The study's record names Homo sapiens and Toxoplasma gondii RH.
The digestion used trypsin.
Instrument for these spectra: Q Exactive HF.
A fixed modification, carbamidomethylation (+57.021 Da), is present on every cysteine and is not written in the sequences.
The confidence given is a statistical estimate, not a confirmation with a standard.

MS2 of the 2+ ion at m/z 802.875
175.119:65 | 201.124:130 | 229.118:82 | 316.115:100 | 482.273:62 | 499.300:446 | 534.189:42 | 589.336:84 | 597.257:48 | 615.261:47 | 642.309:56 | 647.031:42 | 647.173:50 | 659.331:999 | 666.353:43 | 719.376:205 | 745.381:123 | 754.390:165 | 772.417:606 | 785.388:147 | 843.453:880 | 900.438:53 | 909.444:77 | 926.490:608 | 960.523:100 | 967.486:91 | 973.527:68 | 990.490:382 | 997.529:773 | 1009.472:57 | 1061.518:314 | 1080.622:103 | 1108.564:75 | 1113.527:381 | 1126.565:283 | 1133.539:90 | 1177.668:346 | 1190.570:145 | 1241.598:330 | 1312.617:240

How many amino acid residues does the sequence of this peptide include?
14 residues long.

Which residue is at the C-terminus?
Arginine, i.e. R.

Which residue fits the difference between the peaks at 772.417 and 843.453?
The gap amounts to 71.036; the matching residue is alanine (A) at residue mass 71.037.

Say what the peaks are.
175.119: y1 +R; 499.300: y4 +PQV; 659.331: y5 +C; 772.417: y6 +I; 843.453: y7 +A; 990.490: y8 +M[+15.9949]; 1061.518: y9 +A; 1190.570: y10 +E; 229.118: b2 +DI; 615.261: b6; 482.273: y4-NH3; 642.309: y5-NH3; 926.490: y8-CH4SO; 997.529: y9-CH4SO; 1126.565: y10-CH4SO; 1241.598: y11-CH4SO; 597.257: b6-H2O; 201.124: a2; 316.115: internal ADE

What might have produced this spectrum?
  DIADEAM[+15.9949]AICPQVR (0.99)